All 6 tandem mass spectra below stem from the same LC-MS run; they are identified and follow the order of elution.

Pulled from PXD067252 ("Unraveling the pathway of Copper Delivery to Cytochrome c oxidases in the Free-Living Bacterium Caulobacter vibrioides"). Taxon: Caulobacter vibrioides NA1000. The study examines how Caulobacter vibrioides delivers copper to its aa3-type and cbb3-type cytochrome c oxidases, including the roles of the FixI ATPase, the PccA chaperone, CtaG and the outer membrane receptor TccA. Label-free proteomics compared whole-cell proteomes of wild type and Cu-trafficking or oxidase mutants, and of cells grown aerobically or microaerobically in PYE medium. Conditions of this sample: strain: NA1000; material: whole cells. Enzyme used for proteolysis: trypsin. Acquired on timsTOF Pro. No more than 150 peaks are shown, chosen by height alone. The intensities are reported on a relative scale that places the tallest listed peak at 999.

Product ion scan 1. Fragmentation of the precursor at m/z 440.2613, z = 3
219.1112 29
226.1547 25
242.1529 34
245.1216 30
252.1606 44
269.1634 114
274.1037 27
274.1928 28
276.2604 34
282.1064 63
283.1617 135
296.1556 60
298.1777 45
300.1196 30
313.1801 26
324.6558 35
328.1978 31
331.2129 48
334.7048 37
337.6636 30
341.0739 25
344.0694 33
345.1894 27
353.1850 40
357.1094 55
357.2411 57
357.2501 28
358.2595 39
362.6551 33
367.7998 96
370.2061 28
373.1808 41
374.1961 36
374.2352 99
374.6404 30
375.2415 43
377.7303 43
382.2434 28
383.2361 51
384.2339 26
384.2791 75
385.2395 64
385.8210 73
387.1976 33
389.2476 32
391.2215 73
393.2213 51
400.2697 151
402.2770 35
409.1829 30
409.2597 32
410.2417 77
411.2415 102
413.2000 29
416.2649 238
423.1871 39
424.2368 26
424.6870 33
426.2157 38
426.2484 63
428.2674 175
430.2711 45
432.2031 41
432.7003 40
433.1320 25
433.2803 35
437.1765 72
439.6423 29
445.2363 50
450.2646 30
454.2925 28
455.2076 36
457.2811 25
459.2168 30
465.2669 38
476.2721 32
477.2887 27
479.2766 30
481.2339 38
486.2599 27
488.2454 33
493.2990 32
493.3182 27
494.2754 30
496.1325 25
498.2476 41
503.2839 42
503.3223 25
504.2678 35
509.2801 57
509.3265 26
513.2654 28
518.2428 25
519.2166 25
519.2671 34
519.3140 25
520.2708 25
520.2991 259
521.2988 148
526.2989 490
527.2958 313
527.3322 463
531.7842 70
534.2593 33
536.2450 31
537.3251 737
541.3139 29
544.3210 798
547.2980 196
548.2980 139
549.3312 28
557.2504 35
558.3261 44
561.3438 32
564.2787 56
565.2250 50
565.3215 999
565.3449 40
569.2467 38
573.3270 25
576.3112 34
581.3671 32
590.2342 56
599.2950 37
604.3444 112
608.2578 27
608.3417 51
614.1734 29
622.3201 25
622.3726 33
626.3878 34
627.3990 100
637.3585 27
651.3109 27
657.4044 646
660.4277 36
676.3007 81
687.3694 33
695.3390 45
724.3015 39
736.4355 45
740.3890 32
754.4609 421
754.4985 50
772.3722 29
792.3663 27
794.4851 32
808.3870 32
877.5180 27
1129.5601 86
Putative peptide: RVATHPIQALGR, 0.90
Precursor mass error: -0.7 ppm
Bonds covered: 5 of 11
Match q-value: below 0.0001
From protein: Organic solvent resistance transport system permease (CCNA_03809, A0A0H3CEF2)
Location: 9-20
Neutral mass: 1317.762 Da
Stretches of unproven order: R1-T4, A9-R12
Peaks accounted for: y4 416.2649; y5 544.3210; y6 657.4044; y7 754.4609; y7^2+ 377.7303; b4 428.2674; b5 565.3215; b5^2+ 283.1617; y3-NH3 328.1978; y5-NH3 527.2958; y11-NH3^2+ 573.3270; b4-NH3 411.2415; b9-NH3^2+ 479.2766; a4 400.2697; a5 537.3251; internal-QALG 370.2061; internal-PIQA 410.2417

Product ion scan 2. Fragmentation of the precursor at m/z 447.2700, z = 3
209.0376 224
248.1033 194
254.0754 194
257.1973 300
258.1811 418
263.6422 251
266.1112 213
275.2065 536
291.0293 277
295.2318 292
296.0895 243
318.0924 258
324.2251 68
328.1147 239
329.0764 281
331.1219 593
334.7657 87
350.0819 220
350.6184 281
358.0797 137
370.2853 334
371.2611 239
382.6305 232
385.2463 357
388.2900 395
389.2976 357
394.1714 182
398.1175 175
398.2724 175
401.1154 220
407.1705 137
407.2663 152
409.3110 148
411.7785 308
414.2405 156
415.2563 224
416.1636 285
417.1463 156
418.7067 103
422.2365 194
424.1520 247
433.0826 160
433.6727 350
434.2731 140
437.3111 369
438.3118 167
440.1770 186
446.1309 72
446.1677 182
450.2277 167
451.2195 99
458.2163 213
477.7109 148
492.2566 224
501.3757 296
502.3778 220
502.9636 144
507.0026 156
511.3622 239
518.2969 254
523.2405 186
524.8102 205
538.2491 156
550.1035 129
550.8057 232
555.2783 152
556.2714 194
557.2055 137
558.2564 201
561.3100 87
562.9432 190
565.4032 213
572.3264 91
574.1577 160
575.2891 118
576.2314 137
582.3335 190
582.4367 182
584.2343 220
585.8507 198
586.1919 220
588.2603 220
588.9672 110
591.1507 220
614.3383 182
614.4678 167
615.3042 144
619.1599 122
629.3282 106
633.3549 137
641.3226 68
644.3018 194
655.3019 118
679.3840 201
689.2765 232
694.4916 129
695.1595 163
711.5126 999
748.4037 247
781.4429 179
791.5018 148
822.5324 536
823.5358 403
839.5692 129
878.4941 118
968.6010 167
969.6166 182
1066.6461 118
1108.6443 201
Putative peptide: AVNSEQPIIIKK, 0.99
Precursor mass error: +0.8 ppm
Bonds covered: 7 of 11
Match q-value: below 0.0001
From protein: Chemotaxis motB protein (CCNA_01644, A0A0H3C8L1)
Location: 2-13
Neutral mass: 1338.788 Da
Stretches of unproven order: A1-S4
Peaks accounted for: y2 275.2065; y3 388.2900; y4 501.3757; y5 614.4678; y6 711.5126; y7 839.5692; y8 968.6010; y2-H2O 257.1973; y2-NH3 258.1811; y3-NH3 371.2611; y6-NH3 694.4916; y7-NH3 822.5324; y7-NH3^2+ 411.7785; y7-NH3 M+1 823.5358

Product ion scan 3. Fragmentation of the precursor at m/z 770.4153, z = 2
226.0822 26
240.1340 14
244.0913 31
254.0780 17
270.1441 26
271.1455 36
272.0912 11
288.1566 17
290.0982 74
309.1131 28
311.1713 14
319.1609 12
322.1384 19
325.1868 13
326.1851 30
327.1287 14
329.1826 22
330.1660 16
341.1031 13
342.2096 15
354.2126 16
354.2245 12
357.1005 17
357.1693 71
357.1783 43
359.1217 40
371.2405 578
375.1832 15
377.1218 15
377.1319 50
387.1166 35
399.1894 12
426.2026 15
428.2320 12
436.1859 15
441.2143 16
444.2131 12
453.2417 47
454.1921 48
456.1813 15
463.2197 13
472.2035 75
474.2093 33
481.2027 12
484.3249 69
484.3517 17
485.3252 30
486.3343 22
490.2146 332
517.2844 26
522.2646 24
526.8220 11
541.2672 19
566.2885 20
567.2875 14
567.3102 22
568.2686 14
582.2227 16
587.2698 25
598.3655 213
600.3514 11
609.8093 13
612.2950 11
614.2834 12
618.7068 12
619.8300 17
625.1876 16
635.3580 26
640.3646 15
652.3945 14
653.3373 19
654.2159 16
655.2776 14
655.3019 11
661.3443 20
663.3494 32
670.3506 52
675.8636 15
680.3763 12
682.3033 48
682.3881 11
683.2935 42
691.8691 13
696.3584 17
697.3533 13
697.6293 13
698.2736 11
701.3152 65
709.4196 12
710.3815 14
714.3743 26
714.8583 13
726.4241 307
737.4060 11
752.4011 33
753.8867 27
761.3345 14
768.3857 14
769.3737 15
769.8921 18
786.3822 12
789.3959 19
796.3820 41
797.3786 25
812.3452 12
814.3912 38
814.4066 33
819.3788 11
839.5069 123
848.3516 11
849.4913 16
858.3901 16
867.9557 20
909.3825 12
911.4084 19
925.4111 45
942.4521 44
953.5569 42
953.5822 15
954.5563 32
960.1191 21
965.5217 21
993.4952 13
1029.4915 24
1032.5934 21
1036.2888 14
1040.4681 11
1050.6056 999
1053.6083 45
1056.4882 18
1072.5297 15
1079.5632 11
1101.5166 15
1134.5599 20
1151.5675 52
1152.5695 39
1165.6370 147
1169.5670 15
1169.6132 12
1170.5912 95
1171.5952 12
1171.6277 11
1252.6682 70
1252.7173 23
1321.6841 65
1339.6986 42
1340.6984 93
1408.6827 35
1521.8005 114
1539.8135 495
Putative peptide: LSSSDPNLQNIPVR, 0.99
Precursor mass error: +7.0 ppm
Bonds covered: 10 of 13
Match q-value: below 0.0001
From protein: DNA polymerase I (polA, A0A0H3CCK5)
Location: 700-713
Neutral mass: 1538.816 Da
Stretches of unproven order: L1-S2, P12-R14
Peaks accounted for: y3 371.2405; y4 484.3249; y5 598.3655; y6 726.4241; y7 839.5069; y8 953.5569; y9 1050.6056; y10 1165.6370; y11 1252.6682; y12 1339.6986; y12^2+ 670.3506; b3 288.1566; b4 375.1832; b5 490.2146; b6 587.2698; b7 701.3152; b8 814.3912; b9 942.4521; b10 1056.4882; b11 1169.5670; y3-NH3 354.2126; y9-NH3^2+ 517.2844; y12-H2O 1321.6841; y12-H2O^2+ 661.3443; b3-H2O 270.1441; b4-H2O 357.1783; b5-H2O 472.2035; b7-H2O 683.2935; b8-H2O 796.3820; b9-NH3 925.4111; b11-H2O 1151.5675; parent 1539.8135; internal-SSD 290.0982; internal-PNL 325.1868; internal-DPN 327.1287; internal-SSSD 377.1319; internal-PNLQN 567.2875; internal-PNLQNI 680.3763; y4 M+1 485.3252; b8-H2O M+1 797.3786; y8 M+1 954.5563; b11-H2O M+1 1152.5695

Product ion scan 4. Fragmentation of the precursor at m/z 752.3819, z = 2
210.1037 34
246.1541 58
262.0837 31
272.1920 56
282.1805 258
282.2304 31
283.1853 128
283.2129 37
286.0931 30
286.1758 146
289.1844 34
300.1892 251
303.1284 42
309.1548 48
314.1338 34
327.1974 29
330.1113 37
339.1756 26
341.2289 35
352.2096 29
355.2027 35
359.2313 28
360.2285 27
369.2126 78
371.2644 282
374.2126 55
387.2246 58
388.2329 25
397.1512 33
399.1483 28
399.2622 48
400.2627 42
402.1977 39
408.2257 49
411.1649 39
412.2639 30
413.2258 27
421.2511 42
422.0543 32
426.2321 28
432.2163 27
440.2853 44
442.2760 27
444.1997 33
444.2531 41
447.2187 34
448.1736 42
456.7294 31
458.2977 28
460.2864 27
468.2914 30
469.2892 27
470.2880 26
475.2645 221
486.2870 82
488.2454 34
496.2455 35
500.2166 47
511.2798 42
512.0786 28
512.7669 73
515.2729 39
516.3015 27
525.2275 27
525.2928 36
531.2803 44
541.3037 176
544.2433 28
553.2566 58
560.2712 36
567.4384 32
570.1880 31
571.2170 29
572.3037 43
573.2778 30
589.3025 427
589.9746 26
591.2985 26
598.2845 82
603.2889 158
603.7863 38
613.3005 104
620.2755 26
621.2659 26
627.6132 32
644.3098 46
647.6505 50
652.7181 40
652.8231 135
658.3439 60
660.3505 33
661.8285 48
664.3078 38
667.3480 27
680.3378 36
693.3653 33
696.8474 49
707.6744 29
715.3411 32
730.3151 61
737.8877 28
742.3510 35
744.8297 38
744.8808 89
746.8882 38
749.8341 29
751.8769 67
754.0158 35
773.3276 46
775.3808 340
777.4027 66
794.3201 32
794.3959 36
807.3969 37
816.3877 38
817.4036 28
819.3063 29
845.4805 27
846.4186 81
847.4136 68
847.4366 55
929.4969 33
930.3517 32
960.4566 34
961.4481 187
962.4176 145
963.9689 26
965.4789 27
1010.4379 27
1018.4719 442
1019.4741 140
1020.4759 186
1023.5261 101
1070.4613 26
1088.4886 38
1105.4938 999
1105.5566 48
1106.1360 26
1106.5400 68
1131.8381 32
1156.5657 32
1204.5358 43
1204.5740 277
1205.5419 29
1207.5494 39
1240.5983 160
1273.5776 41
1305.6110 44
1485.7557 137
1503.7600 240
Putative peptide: LSVVSGDAWNTGAAR, 0.99
Precursor mass error: +1.0 ppm
Bonds covered: 10 of 14
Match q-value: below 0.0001
From protein: Bifunctional NAD(P)H-hydrate repair enzyme (nnrE, A0A0H3C9N6)
Location: 235-249
Neutral mass: 1502.749 Da
Stretches of unproven order: L1-V3, G12-A13, A14-R15
Peaks accounted for: y2 246.1541; y4 374.2126; y5 475.2645; y6 589.3025; y7 775.3808; y8 846.4186; y9 961.4481; y10 1018.4719; y11 1105.4938; y11^2+ 553.2566; y12 1204.5740; b3 300.1892; b4 399.2622; b5 486.2870; b7 658.3439; y11-NH3 1088.4886; y11-H2O^2+ 544.2433; b3-H2O 282.1805; b6-H2O 525.2928; b13-H2O 1240.5983; a3 272.1920; a4 371.2644; a5 458.2977; internal-SVV 286.1758; y10 M+1 1019.4741

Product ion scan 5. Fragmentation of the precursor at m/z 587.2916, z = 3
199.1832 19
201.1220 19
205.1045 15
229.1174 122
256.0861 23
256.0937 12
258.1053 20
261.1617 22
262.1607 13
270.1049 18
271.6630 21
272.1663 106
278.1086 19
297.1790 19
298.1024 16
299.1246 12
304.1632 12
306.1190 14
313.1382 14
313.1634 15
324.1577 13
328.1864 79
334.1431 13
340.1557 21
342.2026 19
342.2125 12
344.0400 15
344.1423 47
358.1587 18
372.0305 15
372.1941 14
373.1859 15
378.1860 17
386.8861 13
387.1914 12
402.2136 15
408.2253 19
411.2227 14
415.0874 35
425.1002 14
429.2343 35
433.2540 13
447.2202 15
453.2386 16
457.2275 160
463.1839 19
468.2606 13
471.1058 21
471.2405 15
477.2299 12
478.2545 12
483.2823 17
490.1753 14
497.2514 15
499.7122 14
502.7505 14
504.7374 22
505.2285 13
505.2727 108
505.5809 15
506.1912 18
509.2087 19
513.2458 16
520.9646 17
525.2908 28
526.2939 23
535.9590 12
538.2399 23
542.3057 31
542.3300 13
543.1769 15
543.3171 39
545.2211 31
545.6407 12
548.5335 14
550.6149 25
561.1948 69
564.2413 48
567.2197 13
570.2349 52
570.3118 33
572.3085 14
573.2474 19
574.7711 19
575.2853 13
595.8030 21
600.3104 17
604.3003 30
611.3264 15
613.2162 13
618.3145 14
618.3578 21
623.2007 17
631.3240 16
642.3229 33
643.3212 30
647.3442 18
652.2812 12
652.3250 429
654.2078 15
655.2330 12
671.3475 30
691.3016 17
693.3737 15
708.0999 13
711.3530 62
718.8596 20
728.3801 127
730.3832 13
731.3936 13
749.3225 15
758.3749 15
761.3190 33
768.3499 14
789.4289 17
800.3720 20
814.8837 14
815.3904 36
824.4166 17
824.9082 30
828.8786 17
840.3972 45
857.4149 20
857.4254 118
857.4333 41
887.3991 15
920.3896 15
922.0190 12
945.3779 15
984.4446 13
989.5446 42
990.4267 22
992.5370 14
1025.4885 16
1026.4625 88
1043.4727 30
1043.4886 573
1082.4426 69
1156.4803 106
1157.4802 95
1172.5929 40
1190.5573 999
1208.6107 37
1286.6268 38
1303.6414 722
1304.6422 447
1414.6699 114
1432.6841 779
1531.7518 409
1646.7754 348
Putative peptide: LDVELFGEEGEGGRPR, 0.99
Precursor mass error: -0.4 ppm
Bonds covered: 11 of 15
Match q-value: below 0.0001
From protein: Nitrogen assimilation regulatory protein ntrX (ntrX, A0A0H3C963)
Location: 207-222
Neutral mass: 1758.853 Da
Stretches of unproven order: G7-E8, G12-R14, P15-R16
Peaks accounted for: y2 272.1663; y5^2+ 271.6630; y6 671.3475; y7 728.3801; y8 857.4254; y10 1043.4886; y11 1190.5573; y12 1303.6414; y12^2+ 652.3250; y13 1432.6841; y14 1531.7518; y15 1646.7754; b2 229.1174; b3 328.1864; b4 457.2275; b5 570.3118; y4-NH3 468.2606; y5-NH3 525.2908; y7-NH3 711.3530; y8-NH3 840.3972; y10-H2O 1025.4885; y10-NH3 1026.4625; y10-H2O^2+ 513.2458; y12-NH3 1286.6268; y13-H2O 1414.6699; y15-H2O^2+ 814.8837; y15-NH3^2+ 815.3904; a2 201.1220; a4 429.2343; internal-LF 261.1617; internal-VEL 342.2026; internal-DVE 344.1423; internal-FGEE 463.1839; y12 M+1 1304.6422

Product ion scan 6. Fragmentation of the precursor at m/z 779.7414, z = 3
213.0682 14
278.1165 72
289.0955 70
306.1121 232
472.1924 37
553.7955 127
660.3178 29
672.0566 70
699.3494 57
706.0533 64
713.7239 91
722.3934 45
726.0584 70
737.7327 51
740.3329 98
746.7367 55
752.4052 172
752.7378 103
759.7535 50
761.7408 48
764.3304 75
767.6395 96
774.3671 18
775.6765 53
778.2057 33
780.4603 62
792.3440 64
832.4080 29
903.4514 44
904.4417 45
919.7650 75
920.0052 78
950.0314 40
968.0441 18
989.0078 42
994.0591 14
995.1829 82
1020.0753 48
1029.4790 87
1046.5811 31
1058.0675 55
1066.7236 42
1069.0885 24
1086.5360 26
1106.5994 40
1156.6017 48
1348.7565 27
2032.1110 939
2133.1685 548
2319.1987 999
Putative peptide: GM(+15.99)TPPDYLLVKPLSSFAESLR, 0.90
Precursor mass error: -2.7 ppm
Bonds covered: 5 of 20
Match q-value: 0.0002
From protein: non-specific protein-tyrosine kinase (CCNA_00163, A0A0H3C4L4)
Location: 507-527
Neutral mass: 2336.202 Da
Stretches of unproven order: G1-M2, P5-K11, P12-S15, F16-R21
Peaks accounted for: y6 722.3934; y10 1106.5994; y10^2+ 553.7955; y17^2+ 968.0441; y18 2032.1110; y19 2133.1685; b3 306.1121; y19-H2O^2+ 1058.0675; a3 278.1165